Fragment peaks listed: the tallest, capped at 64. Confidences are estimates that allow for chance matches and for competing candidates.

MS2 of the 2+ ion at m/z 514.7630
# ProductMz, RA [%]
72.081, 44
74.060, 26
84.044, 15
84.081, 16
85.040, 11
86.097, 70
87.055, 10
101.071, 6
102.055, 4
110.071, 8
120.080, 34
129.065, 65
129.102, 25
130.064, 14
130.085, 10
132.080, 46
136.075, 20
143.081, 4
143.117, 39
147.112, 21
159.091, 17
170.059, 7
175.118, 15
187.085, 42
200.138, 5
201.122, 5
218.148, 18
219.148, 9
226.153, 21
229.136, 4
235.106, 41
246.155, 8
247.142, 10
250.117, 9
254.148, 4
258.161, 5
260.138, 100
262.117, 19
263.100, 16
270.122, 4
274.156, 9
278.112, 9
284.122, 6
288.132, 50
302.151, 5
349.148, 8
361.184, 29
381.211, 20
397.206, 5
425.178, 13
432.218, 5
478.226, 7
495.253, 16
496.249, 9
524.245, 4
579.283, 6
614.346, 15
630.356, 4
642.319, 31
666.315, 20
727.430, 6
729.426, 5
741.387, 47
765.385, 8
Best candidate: TWVFNYAK (prob. 99%)
Elemental formula: C51H69N11O12
Theoretical neutral mass: 1027.5127 Da
Precursor error: -1.2 ppm
Bond coverage: 6 of 7
From protein: Small ribosomal subunit protein bS6c (rps6, A0T0L0)
Peaks accounted for: a2 at 260.138, b2 at 288.132, y6 at 741.387, V immonium at 72.081, F immonium at 120.080, y5 at 642.319, int. VFN at 361.184, a1 at 74.060, y1-18 at 129.102, y1 at 147.112, y3 at 381.211, Y immonium at 136.075, y2 at 218.148, W immonium at 159.091, y4 at 495.253, K-17 immonium at 84.081, int. FNY at 425.178, N immonium at 87.055, y1-17 at 130.085, int. NYA at 349.148, y4-17 at 478.226, y2-18 at 200.138, y2-17 at 201.122, int. VFNY at 524.245, b2-18 at 270.122

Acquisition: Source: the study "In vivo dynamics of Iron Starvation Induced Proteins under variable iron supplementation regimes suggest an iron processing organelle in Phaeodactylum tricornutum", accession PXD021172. Sample from Phaeodactylum tricornutum. Conditions of this sample: material: cells. Digestion enzyme: trypsin. Recorded on Q Exactive Plus.